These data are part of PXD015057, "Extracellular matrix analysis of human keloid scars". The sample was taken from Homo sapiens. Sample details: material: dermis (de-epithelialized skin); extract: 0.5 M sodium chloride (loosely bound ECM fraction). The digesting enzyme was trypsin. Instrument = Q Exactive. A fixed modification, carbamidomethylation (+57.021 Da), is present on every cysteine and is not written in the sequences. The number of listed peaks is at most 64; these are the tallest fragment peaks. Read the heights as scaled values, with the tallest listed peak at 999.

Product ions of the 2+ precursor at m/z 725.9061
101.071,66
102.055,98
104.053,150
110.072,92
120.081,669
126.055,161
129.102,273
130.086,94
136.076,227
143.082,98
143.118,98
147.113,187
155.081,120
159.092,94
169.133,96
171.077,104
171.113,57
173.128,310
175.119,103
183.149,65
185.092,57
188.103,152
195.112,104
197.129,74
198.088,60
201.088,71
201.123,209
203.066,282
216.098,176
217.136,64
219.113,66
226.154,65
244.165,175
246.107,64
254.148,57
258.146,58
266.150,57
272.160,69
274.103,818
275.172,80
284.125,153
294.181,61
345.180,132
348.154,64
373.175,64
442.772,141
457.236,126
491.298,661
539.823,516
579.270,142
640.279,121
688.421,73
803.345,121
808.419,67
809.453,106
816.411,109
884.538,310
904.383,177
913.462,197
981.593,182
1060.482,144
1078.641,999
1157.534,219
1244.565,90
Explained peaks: {"175.119": "y1", "688.421": "y5", "884.538": "y7", "442.772": "y7++", "981.593": "y8", "491.298": "y8++", "1078.641": "y9", "539.823": "y9++", "203.066": "b2", "274.103": "b3", "373.175": "b4", "246.107": "a3", "294.181": "internal VPP", "159.092": "imm(W)"}
Best match: SDAVPPPVITWLR
Est. probability: 0.99
Calculated monoisotopic mass: 1449.7980 Da
Error: -0.2 ppm
Bonds covered: 7 of 12
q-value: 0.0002
Neutral mass: 1449.798 Da
Order taken from the database: S1-D2, P7-V8, I9-L12